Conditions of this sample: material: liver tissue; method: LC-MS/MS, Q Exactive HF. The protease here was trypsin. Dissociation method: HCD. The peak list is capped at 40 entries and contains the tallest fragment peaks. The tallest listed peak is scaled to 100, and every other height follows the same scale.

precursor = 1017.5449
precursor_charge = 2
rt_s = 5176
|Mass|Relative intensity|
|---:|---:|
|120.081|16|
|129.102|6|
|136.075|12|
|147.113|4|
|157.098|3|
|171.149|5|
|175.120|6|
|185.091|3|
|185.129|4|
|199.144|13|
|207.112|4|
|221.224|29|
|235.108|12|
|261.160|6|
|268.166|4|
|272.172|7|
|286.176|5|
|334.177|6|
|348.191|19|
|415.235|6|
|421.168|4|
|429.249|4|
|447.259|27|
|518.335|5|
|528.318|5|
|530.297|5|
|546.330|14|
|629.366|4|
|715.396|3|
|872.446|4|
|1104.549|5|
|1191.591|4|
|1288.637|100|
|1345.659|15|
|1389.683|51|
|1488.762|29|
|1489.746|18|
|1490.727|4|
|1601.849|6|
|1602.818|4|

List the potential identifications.
VVSFLVTPSPYELC(cam)AVPR [99%]

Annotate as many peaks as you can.
imm. F 120.081, imm. Y 136.075, int. PS-CO 157.098, a2 171.149, y1 175.120, int. PS 185.091, b2 199.144, int. SF-CO 207.112, int. SF 235.108, int. FL 261.160, b3-H2O 268.166, y2 272.172, b3 286.176, int. VSF 334.177, int. SFL 348.191, b4-H2O 415.235, int. VSFL 447.259, a5 518.335, b5-H2O 528.318, b5 546.330, y6 715.396, y9 1104.549, y10 1191.591, y11 1288.637, y12 1389.683, y13 1488.762, y14 1601.849

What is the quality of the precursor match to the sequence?
The calculated m/z is 1017.5401, so the error is +4.7 ppm.

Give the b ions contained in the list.
b2, b3 and b5.

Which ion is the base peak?
The peak at m/z 1288.637 is the ion y11, which here means the last 11 residues (PSPYELCAVPR), charge 1+.

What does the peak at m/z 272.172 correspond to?
m/z: 272.172 | Ion: y2 | Description: the last 2 residues (PR), charge 1+